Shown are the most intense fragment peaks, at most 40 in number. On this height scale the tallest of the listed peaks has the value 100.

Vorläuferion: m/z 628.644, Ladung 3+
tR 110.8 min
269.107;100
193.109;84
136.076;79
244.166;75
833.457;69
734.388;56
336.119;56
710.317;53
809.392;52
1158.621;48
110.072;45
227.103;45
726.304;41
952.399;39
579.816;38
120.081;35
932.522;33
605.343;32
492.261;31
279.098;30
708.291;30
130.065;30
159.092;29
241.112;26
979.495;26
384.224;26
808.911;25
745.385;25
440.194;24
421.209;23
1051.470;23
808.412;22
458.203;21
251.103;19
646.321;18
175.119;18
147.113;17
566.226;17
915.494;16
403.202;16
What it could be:
1. HMPSWSPEVVELC(cam)K(cam)K (prob. 0.90)
PTMs: carbamidomethylation on C13 and carbamidomethylation on K14
Theoretical neutral mass: 1882.9070 Da
Bonds covered: 9 of 14
Protein: Adenosine deaminase (ADA, Q5ZKP6)
Protein's organism: Gallus gallus
Neutral mass: 1882.910 Da
Assignments: 110.072 [Imm-H], 147.113 [y1], 159.092 [Imm-W], 227.103 [b4^2], 241.112 [a2], 269.107 [b2], 458.203 [int(PSWS)], 492.261 [y3], 579.816 [y9^2], 605.343 [y4], 708.291 [b6-H2O], 726.304 [b6], 734.388 [y5], 808.412 [y13^2], 808.911 [y13^2 13C], 833.457 [y6], 915.494 [y7-NH3], 932.522 [y7], 952.399 [b8], 1051.470 [b9], 1158.621 [y9]

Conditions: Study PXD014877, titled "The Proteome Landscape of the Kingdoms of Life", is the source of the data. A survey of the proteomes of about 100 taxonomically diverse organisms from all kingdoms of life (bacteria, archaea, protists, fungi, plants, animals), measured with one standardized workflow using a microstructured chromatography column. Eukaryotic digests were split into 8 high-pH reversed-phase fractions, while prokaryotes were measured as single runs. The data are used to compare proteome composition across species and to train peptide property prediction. Recorded for this sample: organism: Gallus gallus; fraction: high-pH fraction 7. Digestion of the proteins employed trypsin. Instrument and fragmentation method: Q Exactive, HCD.